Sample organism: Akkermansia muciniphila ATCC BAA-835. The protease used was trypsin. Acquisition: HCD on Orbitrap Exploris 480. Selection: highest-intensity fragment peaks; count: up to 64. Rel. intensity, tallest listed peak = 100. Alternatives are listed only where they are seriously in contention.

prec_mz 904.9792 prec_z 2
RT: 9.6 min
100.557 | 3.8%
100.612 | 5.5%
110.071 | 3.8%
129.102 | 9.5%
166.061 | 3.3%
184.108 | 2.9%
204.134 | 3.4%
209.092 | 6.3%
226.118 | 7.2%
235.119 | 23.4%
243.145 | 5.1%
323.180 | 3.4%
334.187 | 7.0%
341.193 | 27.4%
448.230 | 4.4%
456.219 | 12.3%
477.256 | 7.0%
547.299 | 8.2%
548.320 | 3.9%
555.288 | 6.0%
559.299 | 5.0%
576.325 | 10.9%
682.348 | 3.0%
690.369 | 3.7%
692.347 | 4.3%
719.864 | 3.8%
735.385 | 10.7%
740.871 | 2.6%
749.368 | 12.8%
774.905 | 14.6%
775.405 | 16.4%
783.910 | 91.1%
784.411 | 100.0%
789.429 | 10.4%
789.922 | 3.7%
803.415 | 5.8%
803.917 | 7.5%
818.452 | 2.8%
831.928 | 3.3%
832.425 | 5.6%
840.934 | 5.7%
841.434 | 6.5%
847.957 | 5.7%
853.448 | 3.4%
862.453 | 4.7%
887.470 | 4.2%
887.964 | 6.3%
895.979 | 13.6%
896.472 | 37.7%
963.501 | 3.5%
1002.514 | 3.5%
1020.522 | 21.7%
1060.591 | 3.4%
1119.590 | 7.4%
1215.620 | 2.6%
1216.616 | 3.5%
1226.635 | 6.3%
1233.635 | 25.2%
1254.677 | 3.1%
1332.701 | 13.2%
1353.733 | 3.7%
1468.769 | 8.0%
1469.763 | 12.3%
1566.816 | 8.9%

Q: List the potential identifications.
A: NKPHVNVGTIGHVDHGK, probability 0.99

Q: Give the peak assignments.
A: 204.13 = y2 | 341.19 = y3 | 456.22 = y4 | 555.29 = y5 | 692.35 = y6 | 749.37 = y7 | 862.45 = y8 | 963.50 = y9 | 1020.52 = y10 | 1119.59 = y11 | 1233.64 = y12 | 1332.70 = y13 | 1469.76 = y14 | 735.39 = y14++ | 1566.82 = y15 | 783.91 = y15++ | 847.96 = y16++ | 243.15 = b2 | 477.26 = b4 | 576.33 = b5 | 690.37 = b6 | 789.43 = b7 | 1060.59 = b10 | 1254.68 = b12 | 1353.73 = b13 | 1468.77 = b14 | 803.42 = b15++ | 831.93 = b16++ | 129.10 = y1-H2O | 323.18 = y3-H2O | 1002.51 = y10-H2O | 1215.62 = y12-H2O | 1216.62 = y12-NH3 | 774.91 = y15-H2O++ | 775.41 = y15-NH3++ | 226.12 = b2-NH3 | 895.98 = p-H2O++ | 896.47 = p-NH3++ | 235.12 = internal PH | 334.19 = internal PHV | 448.23 = internal PHVN | 547.30 = internal PHVNV | 110.07 = immonium H | 784.41 = y15++ 13C | 803.92 = b15++ 13C | 832.43 = b16++ 13C

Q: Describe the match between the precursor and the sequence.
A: Compared with the calculated m/z (904.9794), the error amounts to -0.2 ppm.